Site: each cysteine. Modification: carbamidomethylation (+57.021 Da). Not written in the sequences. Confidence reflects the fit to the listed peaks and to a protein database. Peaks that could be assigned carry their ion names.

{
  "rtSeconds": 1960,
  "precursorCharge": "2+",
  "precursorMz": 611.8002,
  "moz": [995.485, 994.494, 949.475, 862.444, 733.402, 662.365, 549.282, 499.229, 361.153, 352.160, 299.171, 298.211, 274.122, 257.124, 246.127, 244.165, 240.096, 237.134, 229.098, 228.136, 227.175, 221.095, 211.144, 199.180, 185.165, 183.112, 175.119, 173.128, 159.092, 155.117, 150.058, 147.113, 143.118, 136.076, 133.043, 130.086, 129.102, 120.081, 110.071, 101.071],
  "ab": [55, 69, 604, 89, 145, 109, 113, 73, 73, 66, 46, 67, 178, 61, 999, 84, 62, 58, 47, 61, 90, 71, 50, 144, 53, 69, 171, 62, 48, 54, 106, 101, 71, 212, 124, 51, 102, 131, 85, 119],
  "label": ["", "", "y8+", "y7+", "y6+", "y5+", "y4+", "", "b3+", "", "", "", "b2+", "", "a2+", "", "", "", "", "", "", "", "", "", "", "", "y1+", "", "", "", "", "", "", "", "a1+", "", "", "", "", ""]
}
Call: CISEALTCLR, probability 0.99
PTMs: only the fixed ones
Formula: C49H87N15O17S2
Mass error: +1.0 ppm
Bond coverage: 6 of 9
Precursor neutral mass: 1221.586 Da

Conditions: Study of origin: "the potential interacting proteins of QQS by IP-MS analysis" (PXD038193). The sample under study is from Arabidopsis thaliana. Conditions of this sample: material: anthers; time: flower stage 12-15; genotype: wild type; extract: anti-FLAG immunoprecipitation. enzyme=trypsin. Run on LTQ, fragmented with HCD.